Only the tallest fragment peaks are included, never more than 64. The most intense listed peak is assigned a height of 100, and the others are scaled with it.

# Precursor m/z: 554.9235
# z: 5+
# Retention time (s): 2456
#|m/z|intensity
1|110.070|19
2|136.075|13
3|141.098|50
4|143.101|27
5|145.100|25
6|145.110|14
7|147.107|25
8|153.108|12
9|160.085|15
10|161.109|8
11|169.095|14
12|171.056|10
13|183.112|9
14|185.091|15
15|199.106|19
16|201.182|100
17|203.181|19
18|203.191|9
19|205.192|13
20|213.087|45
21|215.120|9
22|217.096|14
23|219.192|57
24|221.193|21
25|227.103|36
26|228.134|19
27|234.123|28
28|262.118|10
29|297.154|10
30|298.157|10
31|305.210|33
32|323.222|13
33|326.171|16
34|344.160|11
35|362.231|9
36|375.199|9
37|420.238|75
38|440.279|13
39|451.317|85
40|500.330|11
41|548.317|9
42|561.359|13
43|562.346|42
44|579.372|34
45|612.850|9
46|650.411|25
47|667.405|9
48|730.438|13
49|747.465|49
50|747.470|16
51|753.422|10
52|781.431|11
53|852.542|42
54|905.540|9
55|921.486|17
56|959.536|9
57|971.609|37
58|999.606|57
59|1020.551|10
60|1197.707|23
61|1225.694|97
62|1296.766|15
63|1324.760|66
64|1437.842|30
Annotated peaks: 451.317 -> y1, 579.372 -> y2, 650.411 -> y3, 747.465 -> y4, 959.536 -> y6, 420.238 -> b1, 852.542 -> b2, 999.606 -> b3, 1225.694 -> b5, 1324.760 -> b6, 1437.842 -> b7, 562.346 -> y2-NH3, 730.438 -> y4-NH3, 971.609 -> a3, 1197.707 -> a5, 1296.766 -> a6, 169.095 -> int PA, 185.091 -> int PD-CO, 199.106 -> int PE-CO, 213.087 -> int PD, 227.103 -> int PE, 228.134 -> int IN, 234.123 -> int NF-CO, 262.118 -> int NF, 297.154 -> int PAQ, 326.171 -> int PEV, 375.199 -> int INF, 305.210 -> intact tag
Peptide: [iTRAQ8plex]-DK[iTRAQ8plex]FPEVIINFPDPAQK[iTRAQ8plex]
Assignment confidence: 0.99
Could also be: -
Modified residues: an iTRAQ 8-plex tag on the N-terminus, an iTRAQ 8-plex tag on K2 and an iTRAQ 8-plex tag on K16
Calculated mass: 2769.5833 Da
Bond coverage: 11 of 15
Order not shown by the fragments: P4-E5, I8-F10, P11-D12

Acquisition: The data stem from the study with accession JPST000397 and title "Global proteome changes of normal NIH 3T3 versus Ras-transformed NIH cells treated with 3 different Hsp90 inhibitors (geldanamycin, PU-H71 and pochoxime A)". Taxonomy: Mus musculus. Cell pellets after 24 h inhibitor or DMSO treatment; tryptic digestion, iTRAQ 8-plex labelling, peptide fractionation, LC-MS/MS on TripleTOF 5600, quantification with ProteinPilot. Sample conditions: material: cultured fibroblast cells; time: 24 h treatment; medium: DMEM with 10% fetal bovine serum; mixed in run: normal NIH-3T3 and Ras-transformed NIH-3T3 cells treated with vehicle (DMSO), geldanamycin, PU-H71 or pochoxime A. For digestion, trypsin was used. The experiment used TripleTOF 5600 as its mass spectrometer.